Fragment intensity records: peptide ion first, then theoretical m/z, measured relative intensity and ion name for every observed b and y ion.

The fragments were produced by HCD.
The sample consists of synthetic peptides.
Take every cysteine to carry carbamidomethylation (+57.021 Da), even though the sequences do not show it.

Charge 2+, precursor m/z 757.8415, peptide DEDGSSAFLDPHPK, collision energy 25
1271.517, 15.0 [b12] | 1270.606, 15.0 [y12] |
1155.579, 12.0 [y11] | 1098.558, 12.0 [y10] |
1037.406, 22.0 [b10] | 1011.526, 45.0 [y9] |
924.494, 32.0 [y8] | 922.379, 8.0 [b9] |
853.457, 46.0 [y7] | 809.295, 10.0 [b8] |
706.388, 32.0 [y6] | 700.328, 7.0 [y13 2+] |
662.226, 14.0 [b7] | 635.807, 29.0 [y12 2+] |
593.304, 30.0 [y5] | 578.293, 25.0 [y11 2+] |
504.157, 13.0 [b5] | 478.277, 100.0 [y4] |
417.125, 12.0 [b4] | 381.224, 4.0 [y3] |
360.104, 9.0 [b3] | 245.077, 22.0 [b2] |
244.166, 34.0 [y2] | 147.113, 4.0 [y1]

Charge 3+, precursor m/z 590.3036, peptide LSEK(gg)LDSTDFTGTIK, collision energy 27
1197.600, 16.0 [y11] | 1103.521, 14.0 [b9] |
1084.516, 32.0 [y10] | 969.489, 46.0 [y9] |
887.447, 10.0 [b7] | 882.457, 34.0 [y8] |
828.410, 56.0 [y14 2+] | 800.415, 26.0 [b6] |
784.894, 16.0 [y13 2+] | 781.409, 100.0 [y7] |
720.372, 28.0 [y12 2+] | 685.388, 12.0 [b5] |
666.382, 49.0 [y6] | 572.304, 33.0 [b4] |
519.314, 38.0 [y5] | 444.227, 9.0 [b7 2+] |
418.266, 22.0 [y4] | 400.711, 11.0 [b6 2+] |
260.197, 10.0 [y2] | 201.123, 37.0 [b2] |
147.113, 15.0 [y1]

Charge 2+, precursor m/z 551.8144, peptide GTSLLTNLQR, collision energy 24
944.552, 13.0 [y8] | 928.510, 2.0 [b9] |
857.520, 12.0 [y7] | 800.451, 2.0 [b8] |
744.436, 72.0 [y6] | 631.352, 100.0 [y5] |
573.324, 3.0 [b6] | 530.305, 24.0 [y4] |
472.780, 10.0 [y8 2+] | 472.277, 14.0 [b5] |
429.264, 4.0 [y7 2+] | 416.262, 8.0 [y3] |
372.722, 5.0 [y6 2+] | 359.193, 16.0 [b4] |
303.178, 11.0 [y2] | 246.108, 4.0 [b3] |
175.119, 10.0 [y1] | 159.076, 6.0 [b2]